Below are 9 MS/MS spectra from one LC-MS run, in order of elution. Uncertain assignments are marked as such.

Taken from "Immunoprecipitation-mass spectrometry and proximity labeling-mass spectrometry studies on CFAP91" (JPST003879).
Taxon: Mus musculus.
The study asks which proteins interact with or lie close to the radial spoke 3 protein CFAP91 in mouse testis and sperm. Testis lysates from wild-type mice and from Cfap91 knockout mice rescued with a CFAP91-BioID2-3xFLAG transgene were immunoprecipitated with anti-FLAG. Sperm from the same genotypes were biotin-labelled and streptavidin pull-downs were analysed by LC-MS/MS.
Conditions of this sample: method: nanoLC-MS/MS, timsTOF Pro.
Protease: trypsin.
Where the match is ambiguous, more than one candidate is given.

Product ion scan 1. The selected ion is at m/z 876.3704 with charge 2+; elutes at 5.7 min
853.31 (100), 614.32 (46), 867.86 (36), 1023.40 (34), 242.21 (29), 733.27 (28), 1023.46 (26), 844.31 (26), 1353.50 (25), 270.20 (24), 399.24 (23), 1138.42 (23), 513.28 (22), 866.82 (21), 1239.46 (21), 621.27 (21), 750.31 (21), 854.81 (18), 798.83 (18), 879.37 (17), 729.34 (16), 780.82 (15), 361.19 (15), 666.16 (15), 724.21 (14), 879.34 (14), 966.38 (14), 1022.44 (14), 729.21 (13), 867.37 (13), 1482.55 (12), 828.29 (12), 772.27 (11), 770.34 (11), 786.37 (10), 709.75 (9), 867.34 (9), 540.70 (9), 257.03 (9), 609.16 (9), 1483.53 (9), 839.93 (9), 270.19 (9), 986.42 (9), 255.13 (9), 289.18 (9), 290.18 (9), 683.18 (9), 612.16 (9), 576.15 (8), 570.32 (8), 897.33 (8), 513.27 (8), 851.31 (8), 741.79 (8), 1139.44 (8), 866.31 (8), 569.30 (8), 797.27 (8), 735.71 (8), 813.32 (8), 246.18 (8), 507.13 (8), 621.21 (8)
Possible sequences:
1. [Carbamidomethyl]-VIENTDGSEEEMDAR (0.70)
Interpreted peaks:
ion	m/z
b4	513.27
b5	614.32
y5	621.27
b6	729.34
y6-NH3	733.27
y13++	741.79
y6	750.31
b7	786.37
prec-H2O++	867.37
prec-NH3++	867.86
y7	879.34
y8	966.38
y9	1023.40
y10	1138.42
y11	1239.46
y12	1353.50
y13	1482.55

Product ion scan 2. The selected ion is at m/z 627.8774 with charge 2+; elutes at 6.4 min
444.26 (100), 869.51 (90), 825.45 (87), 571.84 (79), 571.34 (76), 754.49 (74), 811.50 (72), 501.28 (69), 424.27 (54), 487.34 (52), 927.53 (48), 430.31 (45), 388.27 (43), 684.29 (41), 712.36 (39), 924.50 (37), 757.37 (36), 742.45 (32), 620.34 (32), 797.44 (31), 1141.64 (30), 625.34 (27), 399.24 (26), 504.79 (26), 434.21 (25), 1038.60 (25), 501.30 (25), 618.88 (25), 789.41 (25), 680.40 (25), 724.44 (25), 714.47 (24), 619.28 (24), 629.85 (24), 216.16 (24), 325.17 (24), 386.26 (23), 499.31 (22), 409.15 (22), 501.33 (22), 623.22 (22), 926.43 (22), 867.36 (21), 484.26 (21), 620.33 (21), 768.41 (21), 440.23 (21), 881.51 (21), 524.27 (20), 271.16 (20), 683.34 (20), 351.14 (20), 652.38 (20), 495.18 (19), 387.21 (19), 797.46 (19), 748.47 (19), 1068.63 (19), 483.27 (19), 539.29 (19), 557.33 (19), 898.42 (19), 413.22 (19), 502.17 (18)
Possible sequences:
1. [Carbamidomethyl]-LSKDPNIVIAK (0.40)
2. LSK[Carbamidomethyl]DPNIVIAK (0.15)
Interpreted peaks under the best match:
ion	m/z
y9++	499.31
prec-H2O++	618.88
b6	712.36
y7	754.49
a7	797.46
b7	825.45
y8	869.51
b8	924.50

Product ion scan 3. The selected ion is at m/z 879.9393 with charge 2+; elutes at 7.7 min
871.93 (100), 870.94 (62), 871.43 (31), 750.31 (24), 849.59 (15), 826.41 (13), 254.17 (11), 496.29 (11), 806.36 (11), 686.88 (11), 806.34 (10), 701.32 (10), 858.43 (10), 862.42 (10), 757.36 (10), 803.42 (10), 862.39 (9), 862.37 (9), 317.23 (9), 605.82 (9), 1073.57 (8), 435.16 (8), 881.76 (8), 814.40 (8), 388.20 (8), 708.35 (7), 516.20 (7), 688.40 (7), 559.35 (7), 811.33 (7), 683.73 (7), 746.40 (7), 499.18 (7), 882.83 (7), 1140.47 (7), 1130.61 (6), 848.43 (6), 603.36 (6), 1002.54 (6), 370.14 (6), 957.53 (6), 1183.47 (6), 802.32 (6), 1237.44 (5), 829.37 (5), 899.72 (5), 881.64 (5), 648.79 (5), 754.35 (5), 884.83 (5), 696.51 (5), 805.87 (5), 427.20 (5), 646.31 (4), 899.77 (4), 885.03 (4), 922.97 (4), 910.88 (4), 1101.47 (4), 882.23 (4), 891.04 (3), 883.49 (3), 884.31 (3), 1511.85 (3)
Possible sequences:
1. QEEELQAKDEE[Carbamidomethyl]LLK (0.60)
2. QEEELQAKDE[Carbamidomethyl]ELLK (0.05)
Interpreted peaks under the best match:
ion	m/z
b4	516.20
y4	559.35
y11++	686.88
y5	688.40
y6	803.42
prec-H2O++	870.94
prec-NH3++	871.43
y8	1002.54
y9	1130.61

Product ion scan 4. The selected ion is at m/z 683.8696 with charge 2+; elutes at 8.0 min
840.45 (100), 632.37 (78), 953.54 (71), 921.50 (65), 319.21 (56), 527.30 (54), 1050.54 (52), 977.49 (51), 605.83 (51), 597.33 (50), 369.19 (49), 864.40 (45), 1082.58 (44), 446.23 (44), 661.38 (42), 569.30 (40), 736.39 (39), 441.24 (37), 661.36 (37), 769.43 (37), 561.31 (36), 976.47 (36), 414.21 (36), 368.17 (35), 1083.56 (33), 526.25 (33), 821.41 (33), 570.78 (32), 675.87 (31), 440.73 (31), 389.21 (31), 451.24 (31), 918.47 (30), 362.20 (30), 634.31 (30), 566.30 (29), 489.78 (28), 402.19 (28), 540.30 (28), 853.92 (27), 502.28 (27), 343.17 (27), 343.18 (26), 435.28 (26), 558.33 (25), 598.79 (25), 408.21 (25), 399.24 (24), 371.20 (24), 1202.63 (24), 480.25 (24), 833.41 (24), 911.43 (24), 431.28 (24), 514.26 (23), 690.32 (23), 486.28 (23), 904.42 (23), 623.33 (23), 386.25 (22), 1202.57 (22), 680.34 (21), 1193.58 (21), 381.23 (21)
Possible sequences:
1. [Carbamidomethyl]-VQELAHELATAK (0.85)
Mods: carbamidomethylation on the N-terminus; Calculated monoisotopic mass: 1365.7252 Da; Protein: Peroxisomal membrane protein PEX14 (Pex14, Q9R0A0); Location: 184-195; Taxon: Mus musculus; Order not fixed by the main ion series: A9-K12
Interpreted peaks:
ion	m/z
b8-H2O++	480.25
y5-NH3	486.28
b10-H2O++	566.30
y11++	605.83
y6	632.37
y7	769.43
y8	840.45
b7	864.40
y9	953.54
b8	977.49
y10	1082.58
b11-H2O	1202.63

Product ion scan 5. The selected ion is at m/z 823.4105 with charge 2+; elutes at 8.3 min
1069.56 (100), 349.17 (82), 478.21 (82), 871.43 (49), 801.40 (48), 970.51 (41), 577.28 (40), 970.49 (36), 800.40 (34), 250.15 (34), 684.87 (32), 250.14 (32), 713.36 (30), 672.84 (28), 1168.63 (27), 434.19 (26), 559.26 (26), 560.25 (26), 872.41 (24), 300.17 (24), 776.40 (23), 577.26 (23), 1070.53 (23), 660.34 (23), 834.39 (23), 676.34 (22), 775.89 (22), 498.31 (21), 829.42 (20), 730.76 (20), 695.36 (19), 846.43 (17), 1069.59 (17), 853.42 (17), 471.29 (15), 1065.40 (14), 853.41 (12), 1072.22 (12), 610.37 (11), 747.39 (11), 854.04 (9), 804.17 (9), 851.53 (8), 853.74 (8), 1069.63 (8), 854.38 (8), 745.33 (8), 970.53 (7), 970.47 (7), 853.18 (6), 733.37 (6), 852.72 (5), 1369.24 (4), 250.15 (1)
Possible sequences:
1. [Carbamidomethyl]-GYAEVVVASENSVHK (0.20)
2. GYAE[Carbamidomethyl]VVVASENSVHK (0.05)
Interpreted peaks under the best match:
ion	m/z
b5-H2O	559.26
b5	577.26
b6	676.34
y13++	684.87
y6	713.36
y7	800.40
b8	846.43
y8-H2O	853.42
y8	871.43
y9	970.49
y10	1069.56
y11	1168.63

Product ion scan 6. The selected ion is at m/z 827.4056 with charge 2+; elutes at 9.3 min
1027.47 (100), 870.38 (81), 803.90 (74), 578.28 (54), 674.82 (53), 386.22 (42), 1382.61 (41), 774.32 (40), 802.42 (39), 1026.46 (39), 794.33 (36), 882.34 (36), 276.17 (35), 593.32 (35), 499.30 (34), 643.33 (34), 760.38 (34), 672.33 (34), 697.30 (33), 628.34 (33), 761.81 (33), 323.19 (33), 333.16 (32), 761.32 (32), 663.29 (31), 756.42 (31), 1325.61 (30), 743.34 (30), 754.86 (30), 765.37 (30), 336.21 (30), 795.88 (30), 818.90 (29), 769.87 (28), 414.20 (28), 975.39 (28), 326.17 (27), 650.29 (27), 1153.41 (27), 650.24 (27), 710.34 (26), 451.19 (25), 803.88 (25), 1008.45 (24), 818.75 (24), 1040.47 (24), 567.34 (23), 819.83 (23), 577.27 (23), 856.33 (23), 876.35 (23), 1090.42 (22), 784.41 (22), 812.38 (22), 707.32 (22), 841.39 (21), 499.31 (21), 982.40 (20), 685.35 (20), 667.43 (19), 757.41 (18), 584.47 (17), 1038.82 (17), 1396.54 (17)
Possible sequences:
1. LTNLE[Carbamidomethyl]GVYNSETEK (0.25)
Interpreted peaks:
ion	m/z
b5	628.34
b6	685.35
y6	707.32
a7	756.42
b7	784.41
prec-NH3++	818.90
y7	870.38
y9-H2O	1008.45
y9	1026.46
y11	1325.61

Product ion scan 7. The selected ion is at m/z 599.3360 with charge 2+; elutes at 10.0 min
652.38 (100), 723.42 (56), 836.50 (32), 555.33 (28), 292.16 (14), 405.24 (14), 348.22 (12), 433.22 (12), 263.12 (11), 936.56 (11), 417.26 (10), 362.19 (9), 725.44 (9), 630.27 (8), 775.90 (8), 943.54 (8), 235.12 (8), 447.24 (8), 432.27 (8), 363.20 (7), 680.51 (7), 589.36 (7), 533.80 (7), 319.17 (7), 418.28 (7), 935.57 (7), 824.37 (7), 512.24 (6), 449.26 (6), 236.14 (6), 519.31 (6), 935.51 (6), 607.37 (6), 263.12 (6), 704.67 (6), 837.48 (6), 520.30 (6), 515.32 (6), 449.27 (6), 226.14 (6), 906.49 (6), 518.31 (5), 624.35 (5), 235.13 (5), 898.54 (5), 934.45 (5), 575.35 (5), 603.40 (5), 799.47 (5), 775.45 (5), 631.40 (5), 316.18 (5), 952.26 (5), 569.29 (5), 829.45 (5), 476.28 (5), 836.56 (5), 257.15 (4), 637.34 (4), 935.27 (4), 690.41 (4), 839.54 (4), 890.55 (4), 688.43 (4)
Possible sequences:
1. FDVLAPH[Carbamidomethyl]LTK (0.70)
Interpreted peaks:
ion	m/z
y5	652.38
y6	723.42
y7	836.50
y8	935.57

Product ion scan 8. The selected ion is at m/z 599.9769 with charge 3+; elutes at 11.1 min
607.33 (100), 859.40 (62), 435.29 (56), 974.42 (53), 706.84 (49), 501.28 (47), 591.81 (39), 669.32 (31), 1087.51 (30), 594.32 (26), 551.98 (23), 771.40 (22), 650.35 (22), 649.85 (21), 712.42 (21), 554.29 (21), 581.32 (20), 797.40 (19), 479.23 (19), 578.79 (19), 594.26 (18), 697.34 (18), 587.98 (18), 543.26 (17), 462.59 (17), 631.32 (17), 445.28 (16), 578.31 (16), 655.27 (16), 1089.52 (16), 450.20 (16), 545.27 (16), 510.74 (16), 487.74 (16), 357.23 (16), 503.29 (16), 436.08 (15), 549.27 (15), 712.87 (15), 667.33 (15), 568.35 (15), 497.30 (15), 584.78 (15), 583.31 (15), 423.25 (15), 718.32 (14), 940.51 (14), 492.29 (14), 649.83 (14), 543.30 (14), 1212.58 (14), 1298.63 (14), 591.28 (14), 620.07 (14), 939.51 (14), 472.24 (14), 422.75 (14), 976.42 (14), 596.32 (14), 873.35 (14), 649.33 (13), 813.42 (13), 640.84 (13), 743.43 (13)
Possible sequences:
1. GSLKDPLLDDHGDFIR (0.85)
Mods: none; Calculated monoisotopic mass: 1796.9057 Da; Protein: Unconventional myosin-VI (Myo6, Q64331); Location: 304-319; Taxon: Mus musculus; Specificity: one end was not made by the enzyme; Order not fixed by the main ion series: G1-K4, P6-L7, D10-H11, G12-R16
Interpreted peaks:
ion	m/z
y10-H2O++	591.81
y5	607.33
y11++	649.33
y11++ isotope	649.83
y12++	706.84
y7	859.40
b9	939.51
b9 isotope	940.51
y8	974.42
y9	1087.51

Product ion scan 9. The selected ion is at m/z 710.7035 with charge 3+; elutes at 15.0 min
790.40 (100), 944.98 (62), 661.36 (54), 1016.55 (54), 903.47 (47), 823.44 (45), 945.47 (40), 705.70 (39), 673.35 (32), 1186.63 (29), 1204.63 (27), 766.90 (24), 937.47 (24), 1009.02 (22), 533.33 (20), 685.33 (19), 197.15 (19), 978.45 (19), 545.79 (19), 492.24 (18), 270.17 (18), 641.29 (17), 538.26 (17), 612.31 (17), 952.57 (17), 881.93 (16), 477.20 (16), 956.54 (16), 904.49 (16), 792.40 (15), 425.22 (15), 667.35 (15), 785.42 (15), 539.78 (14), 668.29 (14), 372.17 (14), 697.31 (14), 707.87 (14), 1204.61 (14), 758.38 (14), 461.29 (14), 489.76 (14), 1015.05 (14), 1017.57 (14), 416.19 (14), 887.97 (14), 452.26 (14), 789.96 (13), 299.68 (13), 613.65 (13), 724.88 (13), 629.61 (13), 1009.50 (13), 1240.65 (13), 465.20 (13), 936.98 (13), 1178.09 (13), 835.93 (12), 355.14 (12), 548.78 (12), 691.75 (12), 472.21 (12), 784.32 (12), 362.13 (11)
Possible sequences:
1. LQNELDNVSTLLEE[Carbamidomethyl]AEKK (0.30)
2. LQNELDNVSTLLEEAE[Carbamidomethyl]KK (0.25)
3. LQNELDNVSTLLEEAEK[Carbamidomethyl]K (0.15)
Interpreted peaks under the best match:
ion	m/z
y5	661.36
y13-NH3++	758.38
y13++	766.90
y6	790.40
y14++	823.44
y15++	887.97
y7	903.47
y16++	944.98
y17++	1009.02
y8	1016.55
y10-H2O	1186.63
y10	1204.63